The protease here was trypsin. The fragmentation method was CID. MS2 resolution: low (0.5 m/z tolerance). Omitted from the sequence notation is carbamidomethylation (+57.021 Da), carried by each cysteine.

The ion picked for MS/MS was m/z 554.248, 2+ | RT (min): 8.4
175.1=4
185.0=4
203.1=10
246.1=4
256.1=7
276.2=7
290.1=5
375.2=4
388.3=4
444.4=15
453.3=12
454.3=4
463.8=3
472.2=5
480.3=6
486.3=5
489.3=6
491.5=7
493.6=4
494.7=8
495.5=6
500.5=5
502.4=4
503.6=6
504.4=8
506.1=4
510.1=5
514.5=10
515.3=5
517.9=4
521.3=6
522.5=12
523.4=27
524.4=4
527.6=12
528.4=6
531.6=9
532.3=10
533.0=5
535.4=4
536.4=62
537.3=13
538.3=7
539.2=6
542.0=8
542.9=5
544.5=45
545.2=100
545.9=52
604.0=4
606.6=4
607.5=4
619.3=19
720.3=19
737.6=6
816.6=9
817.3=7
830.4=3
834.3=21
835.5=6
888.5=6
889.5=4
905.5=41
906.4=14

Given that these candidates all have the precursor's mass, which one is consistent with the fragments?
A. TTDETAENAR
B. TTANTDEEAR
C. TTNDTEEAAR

B; TTANTDEEAR. Match counts for b and y ions: 8 for A, 14 for B and 7 for C.

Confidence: secure
Peak assignments:
ion	m/z
y(3) +EAR	375.2
y(5) +DE	619.3
y(6) +T	720.3
y(7) +N	834.3
y(8) +A	905.5
y(8)(2+)	453.3
b(2) +TT	203.1
b(4) +AN	388.3
b(5) +T	489.3
y(4)-H2O	486.3
y(7)-NH3	817.3
y(8)-H2O(2+)	444.4
b(2)-H2O	185.0
b(3)-H2O	256.1
b(5)-NH3	472.2
precursor-H2O(2+)	545.2
y(7)+i	835.5
y(8)+i	906.4